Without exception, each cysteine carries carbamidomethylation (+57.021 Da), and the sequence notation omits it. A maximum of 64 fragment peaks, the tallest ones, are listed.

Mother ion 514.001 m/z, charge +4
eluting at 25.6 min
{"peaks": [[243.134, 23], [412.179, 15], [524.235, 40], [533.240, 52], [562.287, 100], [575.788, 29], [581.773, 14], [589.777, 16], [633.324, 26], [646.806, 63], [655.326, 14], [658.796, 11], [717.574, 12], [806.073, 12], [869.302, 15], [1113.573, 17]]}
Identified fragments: 562.287 = y6, 633.324 = y7, 243.134 = b2, 533.240 = b9 2+, 589.777 = b10 2+, 646.806 = b11 2+, 524.235 = b9-H2O 2+
Rank 1: LEFEAHHNSINQAGSDGVK
Probability: 0.90
Chemical formula: C87H133N27O31 | Calculated monoisotopic mass: 2051.9661 Da | Intensity explained: 70% | Bond coverage: 6 of 18 | Measured neutral mass: 2051.975 Da | Stretches of unproven order: L1-E2, F3-S9, G14-K19

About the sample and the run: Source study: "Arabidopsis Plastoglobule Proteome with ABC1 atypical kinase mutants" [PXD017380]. The sample was taken from Arabidopsis thaliana. Digestion: trypsin. The mass spectrometer used for acquisition was Q Exactive.